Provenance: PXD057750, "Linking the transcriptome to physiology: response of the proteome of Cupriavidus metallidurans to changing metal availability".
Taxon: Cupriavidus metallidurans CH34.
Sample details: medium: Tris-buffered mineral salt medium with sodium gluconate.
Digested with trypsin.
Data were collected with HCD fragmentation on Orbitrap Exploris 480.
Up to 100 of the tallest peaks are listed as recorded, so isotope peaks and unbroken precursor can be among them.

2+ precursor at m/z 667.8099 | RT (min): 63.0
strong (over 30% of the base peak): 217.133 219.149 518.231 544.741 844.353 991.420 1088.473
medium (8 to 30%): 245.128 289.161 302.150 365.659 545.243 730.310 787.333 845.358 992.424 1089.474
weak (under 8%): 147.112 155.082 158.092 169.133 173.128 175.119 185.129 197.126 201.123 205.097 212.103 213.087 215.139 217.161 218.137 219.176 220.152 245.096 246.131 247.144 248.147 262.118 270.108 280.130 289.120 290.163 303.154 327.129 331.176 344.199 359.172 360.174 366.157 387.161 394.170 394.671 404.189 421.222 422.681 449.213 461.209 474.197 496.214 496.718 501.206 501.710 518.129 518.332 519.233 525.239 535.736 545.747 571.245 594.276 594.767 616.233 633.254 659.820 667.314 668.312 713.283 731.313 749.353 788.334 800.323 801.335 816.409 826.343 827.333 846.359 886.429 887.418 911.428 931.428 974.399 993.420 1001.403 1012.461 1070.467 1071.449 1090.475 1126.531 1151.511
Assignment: FVPFGGPDGGDGGR
Conf.: almost certain
Modified residues: none
Elemental formula: C59H83N17O19
Monoisotopic mass: 1333.6051 Da
Explained intensity: 93%
Bond coverage: 12 of 13
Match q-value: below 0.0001
Protein match: GTPase Obg (obg, Q1LIQ0)
Residues: 28-41
Observed mass: 1333.605 Da
Order taken from the database: none
Fragment assignments: 844.353 (y10) | 217.133 (internal-PF-CO) | 991.420 (y11) | 518.231 (y6) | 1088.473 (y12) | 219.149 (a2) | 544.741 (y12++) | 289.161 (y3) | 845.358 (y10 M+1) | 730.310 (y8) | 787.333 (y9) | 245.128 (internal-PF) | 1089.474 (y12 M+1) | 992.424 (y11 M+1) | 545.243 (y12++ M+1) | 302.150 (internal-PFG) | 365.659 (y8++) | 247.144 (b2) | 788.334 (y9 M+1) | 359.172 (internal-PFGG) | 218.137 (internal-PF-CO M+1) | 175.119 (y1) | 731.313 (y8 M+1) | 633.254 (y7) | 519.233 (y6 M+1) | 496.214 (y11++) | 394.170 (y9++) | 501.206 (y6-NH3) | 461.209 (y5) | 262.118 (internal-FGG) | 220.152 (a2 M+1) | 212.103 (internal-GGP) | 827.333 (y10-NH3) | 158.092 (y1-NH3) | 290.163 (y3 M+1) | 205.097 (internal-FG) | 246.131 (internal-PF M+1) | 846.359 (y10 M+2) | 366.157 (y8++ M+1) | 496.718 (y11++ M+1) | 422.681 (y10++) | 713.283 (y8-NH3) | 213.087 (internal-PD) | 1070.467 (y12-H2O) | 327.129 (internal-GGPD) | 270.108 (internal-GPD) | 303.154 (internal-PFG M+1) | 360.174 (internal-PFGG M+1) | 545.747 (y12++ M+2) | 993.420 (y11 M+2) | 394.671 (y9++ M+1) | 826.343 (y10-H2O) | 1071.449 (y12-NH3) | 1090.475 (y12 M+2) | 155.082 (internal-GP) | 974.399 (y11-NH3) | 616.233 (y7-NH3) | 535.736 (y12-H2O++) | 387.161 (y4-NH3) | 404.189 (y4) | 931.428 (b10) | 344.199 (b3) | 248.147 (b2 M+1) | 594.276 (y13++)